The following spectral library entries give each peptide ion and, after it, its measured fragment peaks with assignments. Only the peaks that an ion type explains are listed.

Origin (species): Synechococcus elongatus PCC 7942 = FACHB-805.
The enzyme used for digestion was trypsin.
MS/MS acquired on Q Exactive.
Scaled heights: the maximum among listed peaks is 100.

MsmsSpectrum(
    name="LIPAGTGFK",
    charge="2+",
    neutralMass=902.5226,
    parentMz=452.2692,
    peaks=[(101.071,9,"int. AG-CO"),(120.081,33,"immonium F"),(129.066,5,"int. AG"),(129.102,38,"y1-H2O"),(130.086,19,"y1-NH3"),(141.102,33,"int. PA-CO"),(147.113,27,"y1"),(159.076,6,"int. GT"),(169.097,19,"int. PA"),(199.180,100,"a2"),(211.144,5,"int. IP"),(226.119,13,"int. PAG"),(227.175,12,"b2"),(294.181,9,"y2"),(327.166,6,"int. PAGT"),(339.184,49,"y7^2+"),(351.202,19,"y3"),(384.187,4,"int. PAGTG"),(491.261,6,"y5-H2O"),(509.272,36,"y5"),(531.256,7,"int. PAGTGF"),(580.309,53,"y6"),(659.351,7,"y7-H2O"),(677.361,61,"y7")]
)
Estimated probability: 99%

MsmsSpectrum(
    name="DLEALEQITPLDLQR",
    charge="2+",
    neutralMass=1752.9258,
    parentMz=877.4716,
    peaks=[(101.071,12,"immonium Q"),(102.055,18,"immonium E"),(158.092,7,"y1-NH3"),(175.119,40,"y1"),(185.128,20,"int. AL"),(201.087,12,"int. EA"),(201.123,100,"a2"),(215.139,14,"int. IT"),(229.118,76,"b2"),(243.134,26,"int. LE"),(258.108,13,"int. EQ"),(314.171,15,"int. LEA"),(326.170,15,"int. PLD"),(358.161,70,"b3"),(416.261,58,"y3"),(429.197,55,"b4"),(531.286,14,"y4"),(542.280,17,"b5"),(741.425,71,"y6"),(842.472,81,"y7"),(955.554,40,"y8"),(1066.591,22,"y9-NH3"),(1083.613,32,"y9"),(1212.655,41,"y10")]
)
Estimated probability: 99%

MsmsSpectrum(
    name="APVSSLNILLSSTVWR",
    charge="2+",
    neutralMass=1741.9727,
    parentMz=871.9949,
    peaks=[(141.102,80,"a2"),(159.092,23,"immonium W"),(169.097,95,"b2"),(169.133,37,"int. PV-CO"),(175.119,35,"y1"),(187.107,26,"int. VS"),(197.128,44,"int. PV"),(201.123,24,"int. SL"),(228.134,20,"int. LN"),(268.166,32,"b3"),(284.160,29,"int. PVS"),(735.378,41,"y6"),(848.463,38,"y7"),(961.546,100,"y8"),(1188.672,65,"y10"),(1301.749,20,"y11"),(1302.747,21,"y11 isotope"),(1388.785,27,"y12"),(1475.820,57,"y13")]
)
Estimated probability: 99%